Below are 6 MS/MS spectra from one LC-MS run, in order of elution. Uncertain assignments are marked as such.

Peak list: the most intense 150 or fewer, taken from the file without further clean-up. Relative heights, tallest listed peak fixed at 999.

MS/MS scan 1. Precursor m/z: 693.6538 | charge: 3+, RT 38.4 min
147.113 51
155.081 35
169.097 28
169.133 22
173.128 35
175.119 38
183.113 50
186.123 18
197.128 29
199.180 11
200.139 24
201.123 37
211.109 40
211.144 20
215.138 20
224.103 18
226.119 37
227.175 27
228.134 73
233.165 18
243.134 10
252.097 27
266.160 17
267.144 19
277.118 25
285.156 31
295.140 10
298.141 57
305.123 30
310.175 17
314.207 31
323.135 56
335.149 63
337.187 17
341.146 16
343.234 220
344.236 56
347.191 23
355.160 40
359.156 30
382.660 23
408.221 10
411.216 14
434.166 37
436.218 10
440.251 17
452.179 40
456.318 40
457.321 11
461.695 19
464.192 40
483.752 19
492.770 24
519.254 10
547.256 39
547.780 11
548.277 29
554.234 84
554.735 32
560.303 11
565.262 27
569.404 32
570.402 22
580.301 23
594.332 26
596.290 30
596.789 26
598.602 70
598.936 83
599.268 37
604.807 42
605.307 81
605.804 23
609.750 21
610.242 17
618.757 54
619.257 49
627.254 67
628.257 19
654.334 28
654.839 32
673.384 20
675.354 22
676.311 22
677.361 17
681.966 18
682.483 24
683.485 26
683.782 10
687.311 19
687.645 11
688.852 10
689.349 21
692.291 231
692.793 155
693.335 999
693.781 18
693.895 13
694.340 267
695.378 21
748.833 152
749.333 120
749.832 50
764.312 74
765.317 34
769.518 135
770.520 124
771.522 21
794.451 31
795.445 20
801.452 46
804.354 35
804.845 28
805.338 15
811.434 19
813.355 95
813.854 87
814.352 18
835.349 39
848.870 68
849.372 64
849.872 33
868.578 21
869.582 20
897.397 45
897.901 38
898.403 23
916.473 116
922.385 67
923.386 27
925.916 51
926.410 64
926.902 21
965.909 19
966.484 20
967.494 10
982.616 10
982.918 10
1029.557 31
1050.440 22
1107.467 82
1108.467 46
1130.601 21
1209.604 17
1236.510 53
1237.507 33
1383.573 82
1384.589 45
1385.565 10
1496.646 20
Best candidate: LNGPAEIFEGQSAHYEC[+57.0215]R with an M+1 precursor
Conf.: 99%
Alternatives: nothing close
Bond coverage: 17 of 17
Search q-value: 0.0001
Neutral mass: 2077.940 Da (M+1 peak)
Annotated peaks:
ion	m/z
internal GP	155.081
internal PA	169.097
y1	175.119
a2	200.139
b2-NH3	211.109
internal EI-CO	215.138
internal GPA	226.119
b2	228.134
internal EI	243.134
b3-H2O	267.144
internal FE	277.118
b3	285.156
internal PAE	298.141
y4-H2O++	305.123
y2	335.149
internal GPAE	355.160
y5++	382.660
b5-NH3	436.218
y7++	461.695
y3	464.192
y9++	554.234
y9++ isotope	554.735
b6-NH3	565.262
y15+++	598.602
y15+++ isotope	598.936
y15+++ 2nd isotope	599.268
y10-H2O++	609.750
y10-NH3++	610.242
y10++	618.757
y10++ isotope	619.257
y4	627.254
y4 isotope	628.257
b7-H2O	677.361
y11-NH3++	683.782
p-H2O+++	687.311
p-H2O+++ isotope	687.645
b7	695.378
y12++	748.833
y12++ isotope	749.333
y12++ 2nd isotope	749.832
y5	764.312
y5 isotope	765.317
y13-H2O++	804.354
y13-NH3++	804.845
y13++	813.355
y13++ isotope	813.854
y13++ 2nd isotope	814.352
y6	835.349
y14++	848.870
y14++ isotope	849.372
y14++ 2nd isotope	849.872
y15++	897.397
y15++ isotope	897.901
y15++ 2nd isotope	898.403
y7	922.385
y7 isotope	923.386
y16++	925.916
y16++ isotope	926.410
y17++	982.918
y8	1050.440
y9	1107.467
y9 isotope	1108.467
y10	1236.510
y10 isotope	1237.507
y11	1383.573
y12	1496.646

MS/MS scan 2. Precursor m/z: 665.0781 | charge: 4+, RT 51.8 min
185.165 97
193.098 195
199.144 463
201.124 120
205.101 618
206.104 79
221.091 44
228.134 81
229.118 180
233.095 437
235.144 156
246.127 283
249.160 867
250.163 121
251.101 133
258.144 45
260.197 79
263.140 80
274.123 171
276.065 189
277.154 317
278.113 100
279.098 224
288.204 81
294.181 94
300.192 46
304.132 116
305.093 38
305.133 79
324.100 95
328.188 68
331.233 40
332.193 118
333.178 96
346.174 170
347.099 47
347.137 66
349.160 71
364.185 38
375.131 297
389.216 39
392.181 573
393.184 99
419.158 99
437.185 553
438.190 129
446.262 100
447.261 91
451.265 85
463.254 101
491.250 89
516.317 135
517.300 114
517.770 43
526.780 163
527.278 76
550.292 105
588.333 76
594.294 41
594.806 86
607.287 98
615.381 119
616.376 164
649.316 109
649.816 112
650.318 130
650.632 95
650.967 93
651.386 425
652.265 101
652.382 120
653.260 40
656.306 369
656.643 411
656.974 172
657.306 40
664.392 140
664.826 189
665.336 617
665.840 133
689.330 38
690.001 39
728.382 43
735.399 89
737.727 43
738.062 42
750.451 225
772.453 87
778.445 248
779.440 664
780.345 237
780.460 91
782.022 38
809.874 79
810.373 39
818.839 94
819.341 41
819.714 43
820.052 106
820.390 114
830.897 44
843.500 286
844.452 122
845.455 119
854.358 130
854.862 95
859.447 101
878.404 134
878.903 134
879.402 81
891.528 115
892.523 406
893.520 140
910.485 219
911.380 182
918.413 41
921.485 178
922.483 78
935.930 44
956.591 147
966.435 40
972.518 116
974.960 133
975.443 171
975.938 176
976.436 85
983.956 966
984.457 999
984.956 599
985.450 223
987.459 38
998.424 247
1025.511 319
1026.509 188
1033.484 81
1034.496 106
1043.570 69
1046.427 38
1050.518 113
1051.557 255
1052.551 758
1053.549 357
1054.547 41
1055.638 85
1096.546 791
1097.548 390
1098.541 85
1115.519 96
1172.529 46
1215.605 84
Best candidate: VVLDYVPNHTSDQHEWFQEALK with an M+2 precursor
Conf.: 99%
Alternatives: nothing close
Bond coverage: 13 of 21
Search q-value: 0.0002
Neutral mass: 2656.283 Da (M+2 peak)
Annotated peaks:
ion	m/z
b2	199.144
y2	260.197
y3	331.233
y5	588.333
y9++	594.294
y10-H2O++	649.316
y10-NH3++	649.816
y10-NH3++ isotope	650.318
y16+++	656.306
y16+++ isotope	656.643
y16+++ 2nd isotope	656.974
y16+++ 3rd isotope	657.306
y17+++	689.330
y6	735.399
y19+++	782.022
y13++	809.874
y13++ isotope	810.373
y20+++	819.714
y20+++ isotope	820.052
y20+++ 2nd isotope	820.390
y14++	878.404
y14++ isotope	878.903
y14++ 2nd isotope	879.402
y7	921.485
y7 isotope	922.483
y16-H2O++	974.960
y16-NH3++	975.443
y16-NH3++ isotope	975.938
y16-NH3++ 2nd isotope	976.436
y16++	983.956
y16++ isotope	984.457
y16++ 2nd isotope	984.956
y16++ 3rd isotope	985.450
y17++	1033.484
b17++	1034.496
y8	1050.518
y19++	1172.529

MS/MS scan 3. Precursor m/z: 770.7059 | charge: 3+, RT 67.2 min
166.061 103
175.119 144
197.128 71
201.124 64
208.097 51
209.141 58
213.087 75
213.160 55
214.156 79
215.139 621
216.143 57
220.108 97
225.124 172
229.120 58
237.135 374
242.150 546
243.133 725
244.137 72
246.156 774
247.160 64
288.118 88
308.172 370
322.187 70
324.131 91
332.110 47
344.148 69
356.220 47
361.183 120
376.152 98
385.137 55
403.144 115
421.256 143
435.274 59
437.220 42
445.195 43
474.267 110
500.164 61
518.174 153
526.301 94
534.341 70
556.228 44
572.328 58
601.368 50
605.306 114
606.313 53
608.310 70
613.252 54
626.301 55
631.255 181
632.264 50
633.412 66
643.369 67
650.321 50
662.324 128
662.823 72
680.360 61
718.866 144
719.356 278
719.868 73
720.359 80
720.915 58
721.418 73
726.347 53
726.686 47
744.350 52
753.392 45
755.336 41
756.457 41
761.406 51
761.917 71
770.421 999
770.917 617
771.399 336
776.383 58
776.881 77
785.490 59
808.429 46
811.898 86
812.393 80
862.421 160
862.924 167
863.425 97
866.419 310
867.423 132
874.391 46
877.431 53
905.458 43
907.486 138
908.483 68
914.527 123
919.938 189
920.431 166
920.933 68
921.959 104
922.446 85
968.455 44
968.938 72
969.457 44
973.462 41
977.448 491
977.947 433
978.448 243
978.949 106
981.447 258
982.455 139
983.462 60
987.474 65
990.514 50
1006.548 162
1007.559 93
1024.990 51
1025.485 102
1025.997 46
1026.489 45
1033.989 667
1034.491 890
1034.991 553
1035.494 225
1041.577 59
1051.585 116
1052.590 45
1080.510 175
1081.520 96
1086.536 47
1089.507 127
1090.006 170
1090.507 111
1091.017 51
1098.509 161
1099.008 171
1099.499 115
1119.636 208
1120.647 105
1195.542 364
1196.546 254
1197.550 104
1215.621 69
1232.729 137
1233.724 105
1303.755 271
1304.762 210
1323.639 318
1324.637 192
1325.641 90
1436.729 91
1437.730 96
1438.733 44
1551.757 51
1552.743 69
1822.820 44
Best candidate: no peptide assigned
Neutral mass: 2309.096 Da

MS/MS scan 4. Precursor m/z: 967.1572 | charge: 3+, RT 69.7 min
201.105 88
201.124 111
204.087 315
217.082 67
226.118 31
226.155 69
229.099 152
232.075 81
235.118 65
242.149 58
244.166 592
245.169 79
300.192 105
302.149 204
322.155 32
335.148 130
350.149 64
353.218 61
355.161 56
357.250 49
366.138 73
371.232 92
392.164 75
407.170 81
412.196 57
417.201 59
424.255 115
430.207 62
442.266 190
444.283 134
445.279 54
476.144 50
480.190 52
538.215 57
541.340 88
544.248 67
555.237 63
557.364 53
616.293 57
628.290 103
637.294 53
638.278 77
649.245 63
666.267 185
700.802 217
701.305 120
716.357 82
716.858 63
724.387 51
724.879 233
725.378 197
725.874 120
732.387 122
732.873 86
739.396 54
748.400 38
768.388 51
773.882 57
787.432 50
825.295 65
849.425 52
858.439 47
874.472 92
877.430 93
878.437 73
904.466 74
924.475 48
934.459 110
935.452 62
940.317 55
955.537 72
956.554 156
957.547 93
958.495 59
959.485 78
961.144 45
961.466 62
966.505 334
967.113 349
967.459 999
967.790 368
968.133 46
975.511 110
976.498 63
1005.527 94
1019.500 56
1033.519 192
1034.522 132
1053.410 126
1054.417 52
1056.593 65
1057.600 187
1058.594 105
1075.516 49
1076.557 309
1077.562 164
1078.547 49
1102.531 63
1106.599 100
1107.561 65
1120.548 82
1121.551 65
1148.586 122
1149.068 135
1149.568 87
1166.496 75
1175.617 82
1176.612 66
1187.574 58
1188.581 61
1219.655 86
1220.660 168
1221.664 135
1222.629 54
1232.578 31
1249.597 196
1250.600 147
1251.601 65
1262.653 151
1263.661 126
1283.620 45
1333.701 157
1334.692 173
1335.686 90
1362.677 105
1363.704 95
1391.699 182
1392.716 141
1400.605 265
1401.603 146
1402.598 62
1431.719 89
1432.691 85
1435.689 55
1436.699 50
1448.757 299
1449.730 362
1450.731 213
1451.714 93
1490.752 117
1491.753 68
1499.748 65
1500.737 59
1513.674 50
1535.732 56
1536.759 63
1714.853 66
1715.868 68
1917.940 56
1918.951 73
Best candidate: KLEDTFEGVSELSPM[+15.9949]YTGNVQISIPK with an M+1 precursor
Conf.: 80%
Alternatives: KLEDTFEGVSELSPM[+15.9949]YTGN[+0.9840]VQISIPK - 5%
Neutral mass: 2898.450 Da (M+1 peak)
Annotated peaks under the best match:
ion	m/z
y2-H2O	226.155
b4-NH3++	235.118
y2	244.166
y2 isotope	245.169
b3-H2O	353.218
y3	357.250
b3	371.232
y4	444.283
y5	557.364
b6-H2O	716.357
y13++	732.387
y9	955.537
p-NH3+++	961.144
b9	1019.500
y10	1056.593
y10 isotope	1057.600
y10 2nd isotope	1058.594
y11	1219.655
y11 isotope	1220.660
y11 2nd isotope	1221.664
b13	1435.689
b13 isotope	1436.699
p++	1449.730

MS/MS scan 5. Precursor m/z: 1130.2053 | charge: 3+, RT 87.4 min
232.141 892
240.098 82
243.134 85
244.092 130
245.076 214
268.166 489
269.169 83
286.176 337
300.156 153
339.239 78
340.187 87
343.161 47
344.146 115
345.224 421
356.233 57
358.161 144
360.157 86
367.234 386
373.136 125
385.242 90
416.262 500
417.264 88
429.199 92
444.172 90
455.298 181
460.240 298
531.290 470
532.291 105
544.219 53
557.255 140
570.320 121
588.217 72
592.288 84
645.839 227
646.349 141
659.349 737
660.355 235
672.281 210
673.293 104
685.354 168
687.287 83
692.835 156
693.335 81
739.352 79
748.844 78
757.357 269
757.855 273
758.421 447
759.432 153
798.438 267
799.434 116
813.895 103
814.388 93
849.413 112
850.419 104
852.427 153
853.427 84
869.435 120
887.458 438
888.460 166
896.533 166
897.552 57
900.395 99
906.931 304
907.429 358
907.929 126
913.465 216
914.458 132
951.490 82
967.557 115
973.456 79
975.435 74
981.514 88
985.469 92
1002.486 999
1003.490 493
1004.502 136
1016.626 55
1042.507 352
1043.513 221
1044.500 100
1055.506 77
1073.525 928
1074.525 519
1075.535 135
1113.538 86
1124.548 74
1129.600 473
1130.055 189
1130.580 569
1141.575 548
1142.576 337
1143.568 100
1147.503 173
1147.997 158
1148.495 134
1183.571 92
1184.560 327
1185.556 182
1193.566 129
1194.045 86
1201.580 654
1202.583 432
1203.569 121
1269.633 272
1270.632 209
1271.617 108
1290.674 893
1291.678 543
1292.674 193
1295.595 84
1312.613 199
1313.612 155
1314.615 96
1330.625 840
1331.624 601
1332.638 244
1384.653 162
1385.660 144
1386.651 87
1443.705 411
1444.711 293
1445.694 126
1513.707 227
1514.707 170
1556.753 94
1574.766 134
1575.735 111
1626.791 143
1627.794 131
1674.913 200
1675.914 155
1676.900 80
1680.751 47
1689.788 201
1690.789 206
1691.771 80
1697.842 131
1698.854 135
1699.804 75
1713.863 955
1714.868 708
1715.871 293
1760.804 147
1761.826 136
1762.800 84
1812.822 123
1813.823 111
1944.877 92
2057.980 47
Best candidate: KINVDDIDEVQDELADMLEQADEVQDALGR with an M+2 precursor
Conf.: 99%
Alternatives: nothing close
Bond coverage: 26 of 29
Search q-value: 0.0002
Neutral mass: 3387.594 Da (M+2 peak)
Annotated peaks:
ion	m/z
y2	232.141
internal EL	243.134
internal QD	244.092
internal DE	245.076
internal LAD	300.156
internal VQD	343.161
internal DDI	344.146
y3	345.224
b3	356.233
internal IDE	358.161
internal DML	360.157
internal QDE	373.136
y4	416.262
y4 isotope	417.264
internal DELA	429.199
internal NVDD	444.172
b4	455.298
y5	531.290
y5 isotope	532.291
b5	570.320
y11-H2O++	592.288
y6	659.349
y6 isotope	660.355
b6	685.354
b12++	692.835
b12++ isotope	693.335
b13-NH3++	748.844
b13++	757.357
b13++ isotope	757.855
y7	758.421
b7	798.438
b7 isotope	799.434
b14++	813.895
b15++	849.413
y8	887.458
y8 isotope	888.460
b16++	906.931
b16++ isotope	907.429
b16++ 2nd isotope	907.929
b8	913.465
y9-NH3	985.469
y9	1002.486
y9 isotope	1003.490
y9 2nd isotope	1004.502
b9	1042.507
b9 isotope	1043.513
y10-H2O	1055.506
y10	1073.525
y10 isotope	1074.525
y10 2nd isotope	1075.535
b10-NH3	1124.548
b10	1141.575
b10 isotope	1142.576
y11-H2O	1183.571
y11-NH3	1184.560
y11-NH3 isotope	1185.556
y11	1201.580
y11 isotope	1202.583
b11	1269.633
b11 isotope	1270.632
y12-H2O	1312.613
y12-H2O isotope	1313.612
y12-H2O 2nd isotope	1314.615
y12	1330.625
y12 isotope	1331.624
y12 2nd isotope	1332.638
b12	1384.653
b12 isotope	1385.660
y13	1443.705
y13 isotope	1444.711
b13	1513.707
b13 isotope	1514.707
y14-H2O	1556.753
y14	1574.766
b14	1626.791
b14 isotope	1627.794
y15	1689.788
y15 isotope	1690.789
b15	1697.842
b15 isotope	1698.854
y16	1760.804

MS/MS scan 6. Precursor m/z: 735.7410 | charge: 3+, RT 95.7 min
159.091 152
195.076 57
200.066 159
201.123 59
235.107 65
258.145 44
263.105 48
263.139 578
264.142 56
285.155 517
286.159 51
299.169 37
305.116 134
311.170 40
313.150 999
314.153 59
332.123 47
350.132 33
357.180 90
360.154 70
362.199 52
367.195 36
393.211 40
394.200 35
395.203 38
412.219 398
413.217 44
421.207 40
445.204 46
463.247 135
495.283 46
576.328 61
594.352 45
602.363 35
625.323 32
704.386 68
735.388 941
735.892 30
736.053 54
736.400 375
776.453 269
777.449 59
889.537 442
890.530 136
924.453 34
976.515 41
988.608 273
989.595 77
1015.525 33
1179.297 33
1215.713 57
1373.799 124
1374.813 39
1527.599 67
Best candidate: [+27.9949]-GNLVYSGLSANLVLSLLTSGAK
Conf.: 90%
Alternatives: nothing close
Bond coverage: 11 of 21
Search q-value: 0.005
Neutral mass: 2204.201 Da
Annotated peaks:
ion	m/z
b2	200.066
y2-NH3	201.123
y3-NH3	258.145
internal VY	263.139
internal VY isotope	264.142
a3	285.155
a3 isotope	286.159
internal ANL	299.169
b3	313.150
b3 isotope	314.153
y4	362.199
b4-H2O	394.200
b4	412.219
internal YSGL	421.207
y5	463.247
y6	576.328
y8	776.453
y8 isotope	777.449
y9	889.537
y10	988.608
y12	1215.713
y14	1373.799
y14 isotope	1374.813

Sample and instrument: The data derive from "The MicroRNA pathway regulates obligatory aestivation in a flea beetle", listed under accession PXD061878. The material is from Psylliodes chrysocephalus. For digestion, trypsin was used. Precursors were fragmented using HCD; instrument: Q Exactive.